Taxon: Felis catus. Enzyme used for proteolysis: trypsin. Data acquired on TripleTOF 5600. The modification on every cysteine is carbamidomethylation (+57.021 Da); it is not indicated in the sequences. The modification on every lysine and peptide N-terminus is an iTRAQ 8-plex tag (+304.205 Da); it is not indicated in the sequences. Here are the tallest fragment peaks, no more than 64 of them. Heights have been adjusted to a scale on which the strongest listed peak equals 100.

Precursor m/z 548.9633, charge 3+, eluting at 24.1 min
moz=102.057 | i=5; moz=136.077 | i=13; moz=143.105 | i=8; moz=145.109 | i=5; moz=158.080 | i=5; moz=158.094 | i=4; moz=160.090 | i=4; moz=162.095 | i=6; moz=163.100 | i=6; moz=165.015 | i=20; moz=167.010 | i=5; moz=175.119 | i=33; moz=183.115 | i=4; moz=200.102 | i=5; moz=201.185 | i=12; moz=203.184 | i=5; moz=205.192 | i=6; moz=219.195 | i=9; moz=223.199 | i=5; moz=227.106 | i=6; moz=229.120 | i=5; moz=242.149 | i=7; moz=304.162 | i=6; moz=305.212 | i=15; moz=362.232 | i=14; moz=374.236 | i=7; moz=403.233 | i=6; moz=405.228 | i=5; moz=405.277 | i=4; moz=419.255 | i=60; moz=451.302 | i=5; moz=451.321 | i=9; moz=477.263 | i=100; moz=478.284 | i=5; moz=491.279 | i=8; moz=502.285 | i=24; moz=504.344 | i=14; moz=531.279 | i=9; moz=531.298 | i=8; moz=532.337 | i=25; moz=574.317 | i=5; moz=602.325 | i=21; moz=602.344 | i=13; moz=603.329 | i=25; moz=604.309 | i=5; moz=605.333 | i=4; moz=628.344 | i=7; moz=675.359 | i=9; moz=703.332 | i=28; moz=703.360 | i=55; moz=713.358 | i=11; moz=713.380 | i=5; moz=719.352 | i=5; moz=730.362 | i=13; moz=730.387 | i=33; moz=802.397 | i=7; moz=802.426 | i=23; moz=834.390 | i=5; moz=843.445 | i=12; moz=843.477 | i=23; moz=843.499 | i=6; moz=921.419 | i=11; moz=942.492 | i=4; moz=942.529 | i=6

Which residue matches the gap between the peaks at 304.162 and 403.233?
They sit 99.071 apart, and that matches valine (V) (residue mass 99.068).

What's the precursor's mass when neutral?
A neutral mass of 1643.868 Da follows from (m/z − 1.00728) × 3.

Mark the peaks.
- y1-17, 158.09
- y1, 175.12
- int(QA), 200.10
- int(EV), 229.12
- int(LQ), 242.15
- y2, 304.16
- whole tag, 305.21
- b1, 362.23
- y3, 403.23
- b2, 477.26
- y4, 531.28
- b3, 574.32
- y5, 602.33
- a4, 675.36
- b4, 703.36
- y6-17, 713.36
- y6, 730.39
- b5, 802.43
- y7, 843.48
- y8, 942.53

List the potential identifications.
GDPEVLQAQVER (99%)

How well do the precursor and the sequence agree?
Theory gives m/z 548.9668; the error is then -6.4 ppm.